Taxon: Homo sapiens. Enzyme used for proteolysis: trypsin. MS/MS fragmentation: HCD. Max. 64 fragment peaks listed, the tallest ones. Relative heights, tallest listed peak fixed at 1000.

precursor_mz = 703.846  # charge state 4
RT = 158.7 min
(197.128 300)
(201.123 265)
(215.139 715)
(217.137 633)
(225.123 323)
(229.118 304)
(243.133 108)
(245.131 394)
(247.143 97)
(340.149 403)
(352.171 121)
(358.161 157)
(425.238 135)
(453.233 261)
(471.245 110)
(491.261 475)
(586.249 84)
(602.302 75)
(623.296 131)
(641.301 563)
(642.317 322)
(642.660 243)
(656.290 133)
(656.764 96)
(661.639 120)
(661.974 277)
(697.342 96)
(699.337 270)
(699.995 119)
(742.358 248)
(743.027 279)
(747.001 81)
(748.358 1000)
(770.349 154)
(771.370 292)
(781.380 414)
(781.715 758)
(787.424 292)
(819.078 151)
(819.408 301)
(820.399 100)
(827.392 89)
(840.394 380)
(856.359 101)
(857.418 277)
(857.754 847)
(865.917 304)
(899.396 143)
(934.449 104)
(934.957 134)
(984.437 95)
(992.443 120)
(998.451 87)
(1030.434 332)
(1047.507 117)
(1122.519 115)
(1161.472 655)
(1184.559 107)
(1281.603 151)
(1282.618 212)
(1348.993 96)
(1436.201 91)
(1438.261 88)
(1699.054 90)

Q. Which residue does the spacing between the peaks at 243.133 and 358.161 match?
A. The step is 115.028; aspartate (D) has residue mass 115.027 and matches it.

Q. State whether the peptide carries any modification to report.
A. No, none.

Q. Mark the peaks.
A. 491.26 is y5, 352.17 is y7++, 840.39 is y8, 998.45 is y10, 1184.56 is y11, 1281.60 is y12, 641.30 is y12++, 865.92 is y16++, 934.45 is y17++, 623.30 is y17+++, 661.64 is y18+++, 699.34 is y19+++, 748.36 is y20+++, 781.38 is y21+++, 819.08 is y22+++, 857.42 is y23+++, 243.13 is b2, 358.16 is b3, 471.25 is b4, 827.39 is b22+++, 225.12 is b2-H2O, 340.15 is b3-H2O, 453.23 is b4-H2O, 215.14 is a2, 201.12 is internal-LD-CO, 229.12 is internal-LD, 247.14 is internal-VF, 661.97 is y18+++ isotope, 781.72 is y21+++ isotope, 819.41 is y22+++ isotope, 934.96 is y17++ isotope

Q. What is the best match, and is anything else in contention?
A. ELDLVFLDHSYAKPWSAHPDASSAR, 99%

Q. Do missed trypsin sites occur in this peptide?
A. None.